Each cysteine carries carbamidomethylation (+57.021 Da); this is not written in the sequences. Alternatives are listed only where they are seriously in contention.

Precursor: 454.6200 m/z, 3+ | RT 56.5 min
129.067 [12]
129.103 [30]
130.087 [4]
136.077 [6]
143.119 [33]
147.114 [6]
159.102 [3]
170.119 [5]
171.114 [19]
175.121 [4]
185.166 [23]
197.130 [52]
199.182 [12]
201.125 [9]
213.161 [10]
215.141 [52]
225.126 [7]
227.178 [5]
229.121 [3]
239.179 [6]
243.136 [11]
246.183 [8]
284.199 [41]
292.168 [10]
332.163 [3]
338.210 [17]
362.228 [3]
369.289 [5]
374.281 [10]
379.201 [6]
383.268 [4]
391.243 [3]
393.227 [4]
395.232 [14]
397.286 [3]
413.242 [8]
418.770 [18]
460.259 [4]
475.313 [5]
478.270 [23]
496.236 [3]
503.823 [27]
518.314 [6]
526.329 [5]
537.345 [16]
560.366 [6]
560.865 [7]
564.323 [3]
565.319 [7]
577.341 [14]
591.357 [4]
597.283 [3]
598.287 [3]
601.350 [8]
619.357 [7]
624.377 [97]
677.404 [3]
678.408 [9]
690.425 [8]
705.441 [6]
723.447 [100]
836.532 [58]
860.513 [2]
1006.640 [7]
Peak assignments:
m/z 147.114: y1
m/z 246.183: y2
m/z 374.281: y3
m/z 537.345: y4
m/z 624.377: y5
m/z 723.447: y6
m/z 362.228: y6²⁺
m/z 836.532: y7
m/z 418.770: y7²⁺
m/z 475.313: y8²⁺
m/z 1006.640: y9
m/z 503.823: y9²⁺
m/z 560.366: y10²⁺
m/z 243.136: b2
m/z 413.242: b4
m/z 526.329: b5
m/z 129.103: y1-H2O
m/z 130.087: y1-NH3
m/z 705.441: y6-H2O
m/z 225.126: b2-H2O
m/z 338.210: b3-H2O
m/z 395.232: b4-H2O
m/z 215.141: a2
m/z 143.119: int LG-CO
m/z 171.114: int LG
m/z 185.166: int IV-CO
m/z 199.182: int IL-CO
m/z 213.161: int IV
m/z 227.178: int IL
m/z 284.199: int ILG
m/z 292.168: int YK
m/z 379.201: int SYK
m/z 383.268: int GIIV
m/z 397.286: int ILGI
m/z 478.270: int VSYK
m/z 136.077: imm Y
m/z 560.865: y10²⁺ iso1
ID: EILGIIVSYKVK
Confidence: almost certain
Modified residues: none; Molecular formula: C65H112N14O17; Monoisotopic mass: 1360.8330 Da; Matched intensity: 79%; Bond coverage: 10 of 11; From protein: Beta-arrestin-1 (ARRB1, P49407); Protein positions: 313-324; Species: Homo sapiens

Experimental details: Source organism: Homo sapiens. Digest: trypsin. Spectra were acquired by HCD fragmentation.